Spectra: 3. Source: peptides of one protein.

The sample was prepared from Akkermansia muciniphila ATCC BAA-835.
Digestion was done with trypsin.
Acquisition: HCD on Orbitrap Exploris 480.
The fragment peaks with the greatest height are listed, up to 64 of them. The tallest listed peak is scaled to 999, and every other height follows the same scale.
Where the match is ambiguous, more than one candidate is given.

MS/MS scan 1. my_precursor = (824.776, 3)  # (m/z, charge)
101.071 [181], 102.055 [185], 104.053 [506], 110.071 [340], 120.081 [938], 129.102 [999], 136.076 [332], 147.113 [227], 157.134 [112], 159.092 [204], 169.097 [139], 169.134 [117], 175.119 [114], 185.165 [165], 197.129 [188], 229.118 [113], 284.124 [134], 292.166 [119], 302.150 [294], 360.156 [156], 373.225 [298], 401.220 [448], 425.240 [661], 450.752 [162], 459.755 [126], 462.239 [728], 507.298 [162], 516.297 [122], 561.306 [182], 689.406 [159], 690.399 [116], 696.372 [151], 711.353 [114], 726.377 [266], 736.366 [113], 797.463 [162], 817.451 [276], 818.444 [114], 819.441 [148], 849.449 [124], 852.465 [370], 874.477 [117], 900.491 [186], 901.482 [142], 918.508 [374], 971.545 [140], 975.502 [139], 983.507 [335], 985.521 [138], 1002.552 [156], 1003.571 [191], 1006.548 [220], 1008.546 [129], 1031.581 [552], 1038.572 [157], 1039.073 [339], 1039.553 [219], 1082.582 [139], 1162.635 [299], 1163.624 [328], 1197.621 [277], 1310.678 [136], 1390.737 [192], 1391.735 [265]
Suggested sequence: ALRSIFETLMLDVMYKVPSMK
ID confidence: almost certain
Lower-ranked matches: none
Peak annotations:
y1-H2O	129.102
immonium F	120.081
y4	462.239
b9	1031.581
immonium M	104.053
b8	918.508
y7	852.465
y8	983.507
immonium Y	136.076
b20++	1163.624
b10	1162.635
y10	1197.621
b7	817.451
b12 isotope	1391.735
y1	147.113
b12	1390.737
int(VP)	197.129
b8-H2O	900.491
immonium E	102.055
y5	561.306
b9-H2O++	507.298
b8-H2O++	450.752
y6	689.406
y14-H2O++	819.441
b8-NH3	901.482
y9	1082.582
y11	1310.678
b8++	459.755
b9++	516.297
int(YK)	292.166
int(VP-CO)	169.134
int(LD)	229.118
a2	157.134

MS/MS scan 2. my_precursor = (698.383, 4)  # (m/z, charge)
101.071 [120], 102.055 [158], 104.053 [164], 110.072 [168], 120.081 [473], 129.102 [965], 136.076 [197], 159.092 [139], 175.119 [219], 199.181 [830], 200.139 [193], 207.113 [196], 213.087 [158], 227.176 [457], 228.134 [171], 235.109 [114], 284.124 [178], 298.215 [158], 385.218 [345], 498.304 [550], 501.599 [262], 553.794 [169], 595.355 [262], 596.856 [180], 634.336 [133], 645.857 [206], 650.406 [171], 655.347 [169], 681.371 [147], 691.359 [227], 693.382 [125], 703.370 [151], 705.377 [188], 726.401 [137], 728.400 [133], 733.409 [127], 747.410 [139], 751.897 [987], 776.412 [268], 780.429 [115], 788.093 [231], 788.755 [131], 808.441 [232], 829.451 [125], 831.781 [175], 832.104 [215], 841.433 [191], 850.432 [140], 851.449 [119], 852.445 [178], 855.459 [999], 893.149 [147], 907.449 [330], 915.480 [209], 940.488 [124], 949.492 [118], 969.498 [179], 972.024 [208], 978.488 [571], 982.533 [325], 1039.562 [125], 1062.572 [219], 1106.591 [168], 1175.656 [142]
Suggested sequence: LLAMYGAKLDVLPDALKAMAAEAMKR
ID confidence: almost certain
Lower-ranked matches: none
Peak annotations:
y24+++	855.459
y14++	751.897
a2	199.181
y9	978.488
b2	227.176
y8	907.449
y7	776.412
y14+++	501.599
y15++	808.441
y22+++	788.093
y1	175.119
y17++	915.480
y18++	972.024
y12++	645.857
immonium Y	136.076
int(AK)	200.139
y6	705.377
int(PDA)	284.124
y23+++	831.781
y10++	553.794
y10	1106.591
immonium M	104.053
b3	298.215
int(PD)	213.087
immonium E	102.055
y13++	703.370
y25+++	893.149
b11	1175.656
y5	634.336

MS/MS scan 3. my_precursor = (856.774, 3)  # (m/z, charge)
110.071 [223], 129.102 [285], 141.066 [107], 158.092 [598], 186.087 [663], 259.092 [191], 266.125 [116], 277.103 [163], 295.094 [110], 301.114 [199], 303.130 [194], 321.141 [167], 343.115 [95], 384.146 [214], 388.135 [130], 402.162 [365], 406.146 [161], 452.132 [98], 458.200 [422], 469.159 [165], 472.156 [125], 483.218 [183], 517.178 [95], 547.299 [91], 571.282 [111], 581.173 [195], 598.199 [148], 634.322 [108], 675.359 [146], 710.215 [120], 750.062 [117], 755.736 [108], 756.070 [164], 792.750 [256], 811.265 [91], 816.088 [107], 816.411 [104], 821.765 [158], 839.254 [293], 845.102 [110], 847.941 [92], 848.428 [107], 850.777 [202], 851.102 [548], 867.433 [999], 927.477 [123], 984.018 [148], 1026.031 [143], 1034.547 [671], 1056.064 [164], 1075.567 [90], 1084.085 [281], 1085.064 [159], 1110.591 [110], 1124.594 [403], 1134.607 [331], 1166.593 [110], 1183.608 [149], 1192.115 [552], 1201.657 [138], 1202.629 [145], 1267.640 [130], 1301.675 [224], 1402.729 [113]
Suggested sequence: NADTVTITRETVTGNKPAQIHQSS
ID confidence: almost certain
Lower-ranked matches: none
Peak annotations:
y8	867.433
y19++	1034.547
b2	186.087
a2	158.092
y22++	1192.115
p-NH3+++	851.102
y4	458.200
b21++	1124.594
b4	402.162
y21++	1134.607
y20++	1084.085
b12	1301.675
immonium H	110.071
p-H2O+++	850.777
b3	301.114
y3-H2O	303.130
b5-H2O	483.218
y3	321.141
b20++	1056.064
y22-NH3++	1183.608
y18++	984.018
int(PAQIHQ)	675.359
y19-NH3++	1026.031
y12	1267.640
y17++	927.477
int(HQ)	266.125
b13	1402.729
y5	571.282
y11	1166.593
y12++	634.322
b8	816.411
int(PAQIH)	547.299
y20-NH3++	1075.567

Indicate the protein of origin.
ATP-dependent Clp protease ATP-binding subunit ClpX (clpX, B2UQZ1).

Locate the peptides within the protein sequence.
LLAMYGAKLDVLPDALKAMAAEAMKR (381-406), ALRSIFETLMLDVMYKVPSMK (412-432), NADTVTITRETVTGNKPAQIHQSS (433-456).

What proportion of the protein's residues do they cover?
71 of 456 residues covered (16%).